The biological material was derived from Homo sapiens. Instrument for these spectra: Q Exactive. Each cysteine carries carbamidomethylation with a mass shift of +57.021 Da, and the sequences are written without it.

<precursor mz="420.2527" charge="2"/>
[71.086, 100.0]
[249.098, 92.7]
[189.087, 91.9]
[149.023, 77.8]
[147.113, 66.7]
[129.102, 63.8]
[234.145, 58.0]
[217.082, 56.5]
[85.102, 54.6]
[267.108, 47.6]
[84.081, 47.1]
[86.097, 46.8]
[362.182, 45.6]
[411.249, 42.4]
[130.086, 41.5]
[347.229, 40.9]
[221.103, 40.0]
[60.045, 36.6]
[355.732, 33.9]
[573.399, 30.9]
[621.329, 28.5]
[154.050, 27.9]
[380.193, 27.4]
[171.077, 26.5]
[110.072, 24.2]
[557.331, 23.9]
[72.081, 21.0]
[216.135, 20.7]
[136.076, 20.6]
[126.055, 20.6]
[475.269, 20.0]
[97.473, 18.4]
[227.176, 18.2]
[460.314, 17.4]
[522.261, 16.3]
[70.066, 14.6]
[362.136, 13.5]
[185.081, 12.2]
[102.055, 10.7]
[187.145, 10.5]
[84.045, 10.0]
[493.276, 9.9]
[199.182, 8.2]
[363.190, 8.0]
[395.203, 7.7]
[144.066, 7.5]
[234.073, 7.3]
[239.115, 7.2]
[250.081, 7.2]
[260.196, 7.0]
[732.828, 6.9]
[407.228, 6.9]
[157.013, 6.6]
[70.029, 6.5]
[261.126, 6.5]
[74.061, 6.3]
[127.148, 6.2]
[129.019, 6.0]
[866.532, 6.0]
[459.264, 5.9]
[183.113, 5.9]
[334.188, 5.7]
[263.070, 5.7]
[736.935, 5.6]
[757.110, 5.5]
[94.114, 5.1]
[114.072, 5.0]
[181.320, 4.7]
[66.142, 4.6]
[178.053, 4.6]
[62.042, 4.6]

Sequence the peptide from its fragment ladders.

Precursor at m/z 420.2527 and 2+, hence neutral mass 838.491 Da.

y ions, from the C-terminus, starting at water plus a proton (19.018):
y1 147.113: +128.095 = K
y2 234.145: +87.032 = S
y3 347.229: +113.084 = L/I
y4 460.314: +113.085 = L/I
y5 573.399: +113.085 = L/I
Remaining mass between the last y ion and MH+: 266.10 = a gap consistent with E + H

b fragments, read from the N-terminus, starting with one proton (1.007):
b2 267.108: +266.101 = a gap consistent with E + H
b3 380.193: +113.085 = L/I
b4 493.276: +113.083 = L/I
From: last b ion; to: whole peptide (MH+ - H2O); difference: 328.21 = residues not identified by this step

Putting the steps together: <gap 266.101>LLLSK. This is not a full sequence. L = Leu or Ile.

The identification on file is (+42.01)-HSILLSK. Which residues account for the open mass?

The gap of 266.101 is (+42.01)-HS, calculated 266.102.
Calculated mass 838.491 Da; observed 838.491 Da.

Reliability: firm, 99%
Ion assignments: 60.045 imm. S, 84.081 imm. K-NH3, 86.097 imm. L/I, 110.072 imm. H, 129.102 y1-H2O, 130.086 y1-NH3, 147.113 y1, 216.135 y2-H2O, 234.145 y2, 239.115 a2, 249.098 b2-H2O, 267.108 b2, 347.229 y3, 362.182 b3-H2O, 363.190 b3-H2O iso1, 380.193 b3, 411.249 p-H2O^2, 460.314 y4, 475.269 b4-H2O, 493.276 b4, 573.399 y5